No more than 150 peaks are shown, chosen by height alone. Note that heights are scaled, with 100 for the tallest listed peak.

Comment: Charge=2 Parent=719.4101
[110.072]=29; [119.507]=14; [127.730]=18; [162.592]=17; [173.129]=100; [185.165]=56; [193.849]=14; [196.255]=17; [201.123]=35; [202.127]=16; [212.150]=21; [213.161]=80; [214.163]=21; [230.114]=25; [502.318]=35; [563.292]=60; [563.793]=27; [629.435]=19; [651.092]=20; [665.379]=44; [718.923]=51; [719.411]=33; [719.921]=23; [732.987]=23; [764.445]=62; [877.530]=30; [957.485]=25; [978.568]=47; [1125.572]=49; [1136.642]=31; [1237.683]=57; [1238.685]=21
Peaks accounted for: 502.318 [y4]; 665.379 [y5 +Y]; 764.445 [y6 +V]; 877.530 [y7 +I]; 978.568 [y8 +T]; 1136.642 [y10 +SA]; 1237.683 [y11 +T]; 201.123 [b2 +TV]; 173.129 [a2]; 719.411 [prec 2+]; 110.072 [imm H]; 1238.685 [y11 isotope]
Possible peptides:
1. TVTSATIVYHLAR[Label:13C(6)]: 99%
Mods: a heavy SILAC label on R13
Formula: C58[13C]6H106N18O19
Calculated mass: 1436.8083 Da
Precursor mass error: -1.8 ppm
Matched intensity: 47%
Cleavages seen: 7 of 12
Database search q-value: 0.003
From protein: Regulator of nonsense transcripts 1 (UPF1, Q92900)
Residues: 510-522
Residues whose order the peaks leave open: T1-V2, S4-A5, H10-R13

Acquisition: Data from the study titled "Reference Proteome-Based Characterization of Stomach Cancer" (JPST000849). Sample organism: Homo sapiens. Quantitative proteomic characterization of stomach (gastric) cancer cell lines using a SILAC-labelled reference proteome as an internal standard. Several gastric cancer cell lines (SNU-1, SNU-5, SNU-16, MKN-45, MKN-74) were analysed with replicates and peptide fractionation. Conditions of this sample: strain: SNU-1; material: cells; health: stomach cancer; fraction: fraction 7. Digested with trypsin. Setup: Q Exactive, HCD.